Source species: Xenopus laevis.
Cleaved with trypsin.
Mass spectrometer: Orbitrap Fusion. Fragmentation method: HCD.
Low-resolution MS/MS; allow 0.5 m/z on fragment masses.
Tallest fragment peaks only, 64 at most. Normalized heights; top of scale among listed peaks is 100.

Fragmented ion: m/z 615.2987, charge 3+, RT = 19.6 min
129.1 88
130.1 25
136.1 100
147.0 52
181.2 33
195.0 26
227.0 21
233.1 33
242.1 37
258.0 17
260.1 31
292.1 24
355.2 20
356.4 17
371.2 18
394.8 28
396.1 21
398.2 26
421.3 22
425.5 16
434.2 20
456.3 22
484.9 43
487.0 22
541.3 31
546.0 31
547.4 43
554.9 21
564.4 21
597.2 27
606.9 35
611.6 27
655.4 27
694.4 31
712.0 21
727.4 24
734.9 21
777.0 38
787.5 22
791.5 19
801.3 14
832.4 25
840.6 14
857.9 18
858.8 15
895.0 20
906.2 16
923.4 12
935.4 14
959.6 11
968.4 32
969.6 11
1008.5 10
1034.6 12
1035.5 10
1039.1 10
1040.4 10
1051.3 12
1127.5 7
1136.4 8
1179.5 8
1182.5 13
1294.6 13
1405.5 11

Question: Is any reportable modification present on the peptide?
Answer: No modifications to list.

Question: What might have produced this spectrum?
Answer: YQELQTSAGRYGDDLK
Assignment confidence: confident, 99%
Could also be: n/a

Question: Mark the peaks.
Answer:
| m/z | ion |
|---|---|
| 147.0 | y1 |
| 260.1 | y2 |
| 547.4 | y5 |
| 923.4 | y8 |
| 541.3 | y10(2+) |
| 1182.5 | y11 |
| 777.0 | y14(2+) |
| 292.1 | b2 |
| 129.1 | y1-18 |
| 242.1 | y2-18 |
| 136.1 | immonium Y |

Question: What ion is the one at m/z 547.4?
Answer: m/z 547.4: y5, the last 5 residues (GDDLK), charge 1+.

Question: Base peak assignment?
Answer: m/z 136.1 is assigned as immonium Y, that is, the immonium ion of tyrosine.

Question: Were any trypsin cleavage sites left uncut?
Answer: The number of missed sites is 1: after R10.